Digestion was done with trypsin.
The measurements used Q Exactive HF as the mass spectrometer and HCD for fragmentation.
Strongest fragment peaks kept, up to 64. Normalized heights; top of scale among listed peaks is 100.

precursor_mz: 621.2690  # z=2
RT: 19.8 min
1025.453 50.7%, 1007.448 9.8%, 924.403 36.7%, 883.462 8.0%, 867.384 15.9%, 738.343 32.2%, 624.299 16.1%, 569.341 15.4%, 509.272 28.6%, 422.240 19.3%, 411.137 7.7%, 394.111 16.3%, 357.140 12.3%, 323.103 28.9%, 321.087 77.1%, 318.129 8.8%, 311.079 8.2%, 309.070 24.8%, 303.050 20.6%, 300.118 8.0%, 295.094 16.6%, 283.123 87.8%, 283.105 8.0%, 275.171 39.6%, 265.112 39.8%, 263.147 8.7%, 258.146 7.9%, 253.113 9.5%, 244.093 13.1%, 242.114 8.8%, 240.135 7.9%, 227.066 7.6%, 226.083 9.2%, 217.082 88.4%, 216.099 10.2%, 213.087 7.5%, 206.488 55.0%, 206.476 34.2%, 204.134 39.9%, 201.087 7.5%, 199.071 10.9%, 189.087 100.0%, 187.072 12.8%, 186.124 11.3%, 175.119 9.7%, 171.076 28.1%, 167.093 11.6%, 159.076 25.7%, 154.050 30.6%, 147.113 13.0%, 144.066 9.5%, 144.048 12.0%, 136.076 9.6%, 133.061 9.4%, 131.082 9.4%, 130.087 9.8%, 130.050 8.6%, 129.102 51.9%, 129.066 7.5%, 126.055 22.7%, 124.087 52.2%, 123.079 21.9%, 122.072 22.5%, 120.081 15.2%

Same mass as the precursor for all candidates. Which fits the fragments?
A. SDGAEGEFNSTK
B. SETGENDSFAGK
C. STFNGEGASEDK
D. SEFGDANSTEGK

B. b and y ions that find a matching peak: 1 for A, 12 for B, 2 for C and 4 for D.

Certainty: 0.99
Peaks accounted for:
m/z 189.087: a2
m/z 217.082: b2
m/z 129.102: y1-18
m/z 1025.453: y10
m/z 204.134: y2
m/z 275.171: y3
m/z 924.403: y9
m/z 738.343: y7
m/z 509.272: y5
m/z 422.240: y4
m/z 624.299: y6
m/z 867.384: y8
m/z 120.081: imm. F
m/z 147.113: y1
m/z 357.140: b4-18
m/z 186.124: y2-18
m/z 199.071: b2-18
m/z 130.087: y1-17
m/z 1007.448: y10-18
m/z 318.129: b3
m/z 300.118: b3-18
m/z 258.146: y3-17